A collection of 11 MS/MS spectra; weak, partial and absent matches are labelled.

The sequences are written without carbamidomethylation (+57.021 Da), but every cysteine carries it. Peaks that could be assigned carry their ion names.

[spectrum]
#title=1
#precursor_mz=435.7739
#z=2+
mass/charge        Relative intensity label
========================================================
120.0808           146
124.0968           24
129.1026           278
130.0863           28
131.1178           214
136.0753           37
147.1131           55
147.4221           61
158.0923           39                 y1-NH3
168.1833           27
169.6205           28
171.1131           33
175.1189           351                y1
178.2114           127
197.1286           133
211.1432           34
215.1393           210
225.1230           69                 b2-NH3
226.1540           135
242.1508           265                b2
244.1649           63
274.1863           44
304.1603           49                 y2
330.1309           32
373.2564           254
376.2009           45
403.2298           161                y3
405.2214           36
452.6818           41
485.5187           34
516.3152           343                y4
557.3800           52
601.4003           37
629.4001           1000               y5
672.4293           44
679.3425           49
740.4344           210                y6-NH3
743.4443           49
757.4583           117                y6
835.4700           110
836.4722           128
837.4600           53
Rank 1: LQLLVER
Confidence: 85%
Not ruled out: IQLIQQK (confidence 10%)
Bond coverage: 6 of 6

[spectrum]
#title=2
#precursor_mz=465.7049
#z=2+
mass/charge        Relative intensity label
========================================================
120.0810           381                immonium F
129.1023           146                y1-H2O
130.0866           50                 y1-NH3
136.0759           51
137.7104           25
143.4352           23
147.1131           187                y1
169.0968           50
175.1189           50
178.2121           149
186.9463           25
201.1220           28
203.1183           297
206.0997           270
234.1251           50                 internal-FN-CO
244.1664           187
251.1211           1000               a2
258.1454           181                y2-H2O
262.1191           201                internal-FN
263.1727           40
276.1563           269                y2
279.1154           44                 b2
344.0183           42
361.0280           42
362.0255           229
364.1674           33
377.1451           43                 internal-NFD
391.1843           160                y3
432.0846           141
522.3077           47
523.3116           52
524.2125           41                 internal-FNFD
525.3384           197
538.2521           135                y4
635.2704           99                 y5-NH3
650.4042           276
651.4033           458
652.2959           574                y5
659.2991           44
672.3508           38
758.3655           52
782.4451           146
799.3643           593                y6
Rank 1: MFNFDEK
Confidence: 98%
Bond coverage: 6 of 6

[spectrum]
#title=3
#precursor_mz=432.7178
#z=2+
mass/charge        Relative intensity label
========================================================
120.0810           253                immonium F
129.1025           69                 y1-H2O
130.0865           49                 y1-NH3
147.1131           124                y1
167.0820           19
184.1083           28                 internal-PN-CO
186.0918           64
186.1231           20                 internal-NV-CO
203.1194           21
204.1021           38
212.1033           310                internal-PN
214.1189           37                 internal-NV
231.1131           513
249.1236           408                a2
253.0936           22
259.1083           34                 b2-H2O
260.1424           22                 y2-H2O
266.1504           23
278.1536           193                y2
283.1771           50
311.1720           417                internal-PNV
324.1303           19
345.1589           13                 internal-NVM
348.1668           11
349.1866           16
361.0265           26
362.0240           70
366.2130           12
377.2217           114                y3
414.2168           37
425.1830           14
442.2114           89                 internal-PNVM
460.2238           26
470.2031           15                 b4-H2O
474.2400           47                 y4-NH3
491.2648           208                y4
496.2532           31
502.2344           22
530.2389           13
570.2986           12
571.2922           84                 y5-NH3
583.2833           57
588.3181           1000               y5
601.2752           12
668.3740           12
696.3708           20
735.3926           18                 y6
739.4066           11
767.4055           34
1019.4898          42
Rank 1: EFPNVMK
Confidence: 98%
Bond coverage: 6 of 6
Protein: 25S rRNA (Cytosine-C(5))-methyltransferase nop2 (LOC113505801, A0A7E5WUC3)
Position in protein: 484-490
Organism: Trichoplusia ni

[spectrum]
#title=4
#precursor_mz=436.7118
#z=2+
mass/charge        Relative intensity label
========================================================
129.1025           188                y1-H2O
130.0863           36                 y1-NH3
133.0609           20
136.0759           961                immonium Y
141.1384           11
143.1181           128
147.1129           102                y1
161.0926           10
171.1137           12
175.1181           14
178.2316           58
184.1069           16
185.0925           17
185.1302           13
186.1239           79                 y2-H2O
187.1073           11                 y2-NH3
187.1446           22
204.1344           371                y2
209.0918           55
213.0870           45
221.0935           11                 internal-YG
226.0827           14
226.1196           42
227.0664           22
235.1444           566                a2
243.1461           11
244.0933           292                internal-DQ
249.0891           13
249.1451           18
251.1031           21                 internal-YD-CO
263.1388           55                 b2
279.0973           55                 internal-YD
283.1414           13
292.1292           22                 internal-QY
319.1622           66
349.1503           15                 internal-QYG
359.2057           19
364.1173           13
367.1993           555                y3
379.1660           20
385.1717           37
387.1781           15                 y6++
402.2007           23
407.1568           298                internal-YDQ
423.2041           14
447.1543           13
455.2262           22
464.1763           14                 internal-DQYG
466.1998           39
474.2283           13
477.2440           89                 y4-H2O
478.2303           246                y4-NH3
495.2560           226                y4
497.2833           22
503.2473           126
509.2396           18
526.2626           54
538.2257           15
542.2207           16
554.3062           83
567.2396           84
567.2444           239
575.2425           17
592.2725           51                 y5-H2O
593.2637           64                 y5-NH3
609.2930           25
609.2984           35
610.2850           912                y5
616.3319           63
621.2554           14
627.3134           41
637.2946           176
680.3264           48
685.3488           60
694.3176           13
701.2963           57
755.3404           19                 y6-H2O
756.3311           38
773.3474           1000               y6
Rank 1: VYDQYGK
Confidence: 98%
Bond coverage: 6 of 6

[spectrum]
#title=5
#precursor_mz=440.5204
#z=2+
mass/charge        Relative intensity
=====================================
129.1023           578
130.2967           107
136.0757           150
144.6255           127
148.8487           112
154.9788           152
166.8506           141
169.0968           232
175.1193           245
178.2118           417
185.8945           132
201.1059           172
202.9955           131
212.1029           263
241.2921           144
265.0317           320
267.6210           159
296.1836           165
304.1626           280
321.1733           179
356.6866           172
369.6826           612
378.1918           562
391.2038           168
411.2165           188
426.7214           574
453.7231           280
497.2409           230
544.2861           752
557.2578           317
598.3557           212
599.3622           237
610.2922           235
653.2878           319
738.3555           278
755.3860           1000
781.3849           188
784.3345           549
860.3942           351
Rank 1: none found

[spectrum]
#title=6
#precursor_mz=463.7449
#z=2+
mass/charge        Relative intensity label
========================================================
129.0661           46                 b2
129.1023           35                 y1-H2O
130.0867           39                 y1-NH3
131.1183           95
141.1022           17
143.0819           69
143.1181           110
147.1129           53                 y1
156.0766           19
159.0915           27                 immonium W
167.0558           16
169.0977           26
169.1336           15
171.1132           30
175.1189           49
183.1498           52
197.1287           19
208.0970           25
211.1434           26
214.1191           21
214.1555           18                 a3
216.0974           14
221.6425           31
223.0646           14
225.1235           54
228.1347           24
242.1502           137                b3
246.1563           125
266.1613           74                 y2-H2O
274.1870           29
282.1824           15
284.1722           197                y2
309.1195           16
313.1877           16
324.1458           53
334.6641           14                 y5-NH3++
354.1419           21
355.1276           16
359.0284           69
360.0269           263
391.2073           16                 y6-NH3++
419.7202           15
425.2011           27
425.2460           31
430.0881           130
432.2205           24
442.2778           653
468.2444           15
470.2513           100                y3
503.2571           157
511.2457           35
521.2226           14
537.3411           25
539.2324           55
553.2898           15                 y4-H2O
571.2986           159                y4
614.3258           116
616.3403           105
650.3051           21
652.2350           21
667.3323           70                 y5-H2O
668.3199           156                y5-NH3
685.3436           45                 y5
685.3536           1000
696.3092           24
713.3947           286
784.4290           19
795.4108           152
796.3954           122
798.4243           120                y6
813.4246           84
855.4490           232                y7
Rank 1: AGINTWHK
Confidence: 99%
Bond coverage: 7 of 7
Protein: oligopeptidase A (LOC113498031, A0A7E5VZF6)
Position in protein: 417-424
Organism: Trichoplusia ni

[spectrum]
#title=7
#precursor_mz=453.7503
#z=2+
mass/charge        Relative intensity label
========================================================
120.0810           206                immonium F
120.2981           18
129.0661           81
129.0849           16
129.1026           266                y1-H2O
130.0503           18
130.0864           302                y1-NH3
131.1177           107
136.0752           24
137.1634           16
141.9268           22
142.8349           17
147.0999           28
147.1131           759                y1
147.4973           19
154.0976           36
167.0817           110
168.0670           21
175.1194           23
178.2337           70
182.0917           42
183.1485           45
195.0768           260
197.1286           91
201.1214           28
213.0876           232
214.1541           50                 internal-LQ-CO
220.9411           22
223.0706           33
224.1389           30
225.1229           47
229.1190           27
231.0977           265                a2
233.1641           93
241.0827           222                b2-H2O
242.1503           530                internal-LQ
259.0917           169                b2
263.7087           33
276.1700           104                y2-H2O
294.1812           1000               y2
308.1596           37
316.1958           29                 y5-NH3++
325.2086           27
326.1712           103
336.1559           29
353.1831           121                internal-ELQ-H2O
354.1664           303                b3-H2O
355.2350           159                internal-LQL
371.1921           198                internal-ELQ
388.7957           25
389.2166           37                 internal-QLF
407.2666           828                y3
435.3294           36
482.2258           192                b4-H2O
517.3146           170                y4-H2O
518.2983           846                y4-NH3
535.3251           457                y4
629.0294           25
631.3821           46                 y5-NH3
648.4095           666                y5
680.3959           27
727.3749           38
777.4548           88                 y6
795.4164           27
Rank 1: EELQLFK
Confidence: 98%
Bond coverage: 6 of 6
Protein: Complex I intermediate-associated protein 30, mitochondrial (LOC113498928, A0A7E5W306)
Position in protein: 76-82
Organism: Trichoplusia ni

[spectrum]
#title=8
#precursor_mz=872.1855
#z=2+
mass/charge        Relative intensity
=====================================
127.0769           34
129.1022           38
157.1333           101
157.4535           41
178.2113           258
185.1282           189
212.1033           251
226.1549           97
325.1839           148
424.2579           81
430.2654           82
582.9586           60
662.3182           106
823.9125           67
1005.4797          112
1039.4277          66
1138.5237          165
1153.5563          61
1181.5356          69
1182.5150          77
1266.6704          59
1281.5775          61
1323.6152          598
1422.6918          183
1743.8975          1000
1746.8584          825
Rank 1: unknown

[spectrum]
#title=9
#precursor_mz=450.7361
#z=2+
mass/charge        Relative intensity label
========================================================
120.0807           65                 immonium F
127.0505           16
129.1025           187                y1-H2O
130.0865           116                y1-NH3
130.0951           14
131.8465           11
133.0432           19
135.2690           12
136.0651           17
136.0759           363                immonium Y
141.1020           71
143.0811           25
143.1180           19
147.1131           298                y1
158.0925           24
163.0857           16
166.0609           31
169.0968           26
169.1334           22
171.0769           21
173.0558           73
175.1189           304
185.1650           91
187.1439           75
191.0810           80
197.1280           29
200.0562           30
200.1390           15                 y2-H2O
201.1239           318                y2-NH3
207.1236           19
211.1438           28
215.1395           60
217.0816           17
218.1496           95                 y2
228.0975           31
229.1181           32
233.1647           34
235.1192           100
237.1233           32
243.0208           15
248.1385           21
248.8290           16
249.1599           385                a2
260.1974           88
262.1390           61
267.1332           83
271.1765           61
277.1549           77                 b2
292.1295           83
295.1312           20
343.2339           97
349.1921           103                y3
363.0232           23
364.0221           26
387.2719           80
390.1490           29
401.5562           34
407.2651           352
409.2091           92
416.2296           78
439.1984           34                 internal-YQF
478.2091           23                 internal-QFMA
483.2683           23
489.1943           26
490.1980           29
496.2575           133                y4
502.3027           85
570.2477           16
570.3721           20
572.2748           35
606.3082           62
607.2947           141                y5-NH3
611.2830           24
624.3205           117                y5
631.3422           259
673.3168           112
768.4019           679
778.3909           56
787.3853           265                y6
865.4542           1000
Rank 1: LYQFMAK
Confidence: 98%
Bond coverage: 6 of 6

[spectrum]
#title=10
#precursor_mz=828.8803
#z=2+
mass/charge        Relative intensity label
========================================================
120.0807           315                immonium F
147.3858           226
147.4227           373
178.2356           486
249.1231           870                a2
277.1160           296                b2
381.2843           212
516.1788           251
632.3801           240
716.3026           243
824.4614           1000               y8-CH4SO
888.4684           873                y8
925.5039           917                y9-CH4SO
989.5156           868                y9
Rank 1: FEEDFTGGELIM[Oxidation]PR
Confidence: 60%
Not ruled out: something else (confidence 40%)

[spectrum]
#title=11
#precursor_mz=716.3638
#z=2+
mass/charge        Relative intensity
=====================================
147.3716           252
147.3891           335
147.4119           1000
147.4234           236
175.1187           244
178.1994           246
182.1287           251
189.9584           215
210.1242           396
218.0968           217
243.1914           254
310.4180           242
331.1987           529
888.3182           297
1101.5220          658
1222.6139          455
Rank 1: no reliable match

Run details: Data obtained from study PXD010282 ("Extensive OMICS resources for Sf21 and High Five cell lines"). Species in the dataset: Spodoptera frugiperda and Trichoplusia ni. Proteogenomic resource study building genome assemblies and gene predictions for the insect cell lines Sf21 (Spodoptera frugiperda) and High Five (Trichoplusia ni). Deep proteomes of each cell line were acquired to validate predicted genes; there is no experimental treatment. Digestion was done with trypsin. Fragment m/z values are singly charged equivalents where a charge could be assigned, and as recorded otherwise.